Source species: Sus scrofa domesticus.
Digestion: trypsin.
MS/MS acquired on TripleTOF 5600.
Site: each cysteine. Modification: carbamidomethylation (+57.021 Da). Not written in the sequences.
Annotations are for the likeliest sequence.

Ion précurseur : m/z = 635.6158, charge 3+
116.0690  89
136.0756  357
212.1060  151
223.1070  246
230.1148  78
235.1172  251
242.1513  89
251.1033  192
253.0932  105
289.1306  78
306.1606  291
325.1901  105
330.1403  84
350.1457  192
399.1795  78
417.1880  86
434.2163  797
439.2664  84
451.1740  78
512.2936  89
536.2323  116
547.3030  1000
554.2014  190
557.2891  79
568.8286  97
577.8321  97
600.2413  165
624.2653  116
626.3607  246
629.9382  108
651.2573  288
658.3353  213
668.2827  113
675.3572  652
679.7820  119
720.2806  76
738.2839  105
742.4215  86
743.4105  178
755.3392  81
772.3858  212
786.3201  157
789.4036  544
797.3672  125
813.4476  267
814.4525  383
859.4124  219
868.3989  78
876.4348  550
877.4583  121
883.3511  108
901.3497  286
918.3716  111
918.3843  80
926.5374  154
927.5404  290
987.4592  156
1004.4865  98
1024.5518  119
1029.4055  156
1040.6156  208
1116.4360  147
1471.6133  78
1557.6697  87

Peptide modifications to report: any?
Modifications to report: none.

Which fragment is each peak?
136.0756 immonium Y | 223.1070 a2 | 235.1172 internal PH | 242.1513 internal QL | 251.1033 b2 | 253.0932 internal HD | 289.1306 y2-NH3 | 306.1606 y2 | 330.1403 b3-H2O | 350.1457 internal PHD | 417.1880 y3-NH3 | 434.2163 y3 | 451.1740 b7^2 | 547.3030 y4 | 554.2014 internal HDWD | 600.2413 b5 | 629.9382 parent-NH3^3 | 658.3353 y5-NH3 | 675.3572 y5 | 679.7820 b11^2 | 772.3858 y6-NH3 | 786.3201 b6 | 789.4036 y6 | 859.4124 y7-NH3 | 876.4348 y7 | 883.3511 b7-H2O | 901.3497 b7 | 987.4592 y8-NH3 | 1004.4865 y8 | 1029.4055 b8 | 1116.4360 b9 | 1471.6133 b12 | 1557.6697 y12

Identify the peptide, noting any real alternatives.
YSPHDWDQSNQLQMR
Probability: 0.99

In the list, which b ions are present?
b2, b5, b6, b7, b8, b9, b11 and b12.

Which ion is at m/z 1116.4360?
At m/z 1116.4360: b9, corresponding to the first 9 residues (YSPHDWDQS), charge 1+.